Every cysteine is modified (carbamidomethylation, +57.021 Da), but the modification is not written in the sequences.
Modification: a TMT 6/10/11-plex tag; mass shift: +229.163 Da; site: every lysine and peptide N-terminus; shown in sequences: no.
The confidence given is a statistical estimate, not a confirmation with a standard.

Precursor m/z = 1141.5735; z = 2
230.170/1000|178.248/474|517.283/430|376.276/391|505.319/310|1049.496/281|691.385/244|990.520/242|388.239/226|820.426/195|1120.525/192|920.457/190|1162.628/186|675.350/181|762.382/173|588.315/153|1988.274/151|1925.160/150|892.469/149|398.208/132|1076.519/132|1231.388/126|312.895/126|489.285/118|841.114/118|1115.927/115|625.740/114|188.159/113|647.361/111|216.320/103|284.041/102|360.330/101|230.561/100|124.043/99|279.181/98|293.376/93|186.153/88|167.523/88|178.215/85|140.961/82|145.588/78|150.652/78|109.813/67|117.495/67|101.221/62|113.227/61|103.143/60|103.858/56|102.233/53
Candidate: GTEASSGTEAATGLEGEEK [firm, 99%]
Formula: C88[13C]8H158N22[15N]2O39
Protein match: pre-rRNA 2'-O-ribose RNA methyltransferase FTSJ3 (FTSJ3, Q8IY81)
Protein positions: 594-612
Species: Homo sapiens
Precursor neutral mass: 2281.132 Da
Order not fixed by the main ion series: G1-T2, G7-T8, A11-T12, G13-L14, G16-E17
Marked peaks:
230.170 → cleaved tag
376.276 → y1
388.239 → b2
489.285 → a3
505.319 → y2
517.283 → b3
588.315 → b4
647.361 → a5
675.350 → b5
691.385 → y4
762.382 → b6
820.426 → y5
920.457 → b8
990.520 → y7
1049.496 → b9
1120.525 → b10
1162.628 → y9

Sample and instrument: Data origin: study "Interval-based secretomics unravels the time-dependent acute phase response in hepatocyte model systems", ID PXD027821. This sample is of Homo sapiens origin. Sample details: material: secretome (cell culture supernatant). enzyme=trypsin. Instrument of acquisition: Q Exactive.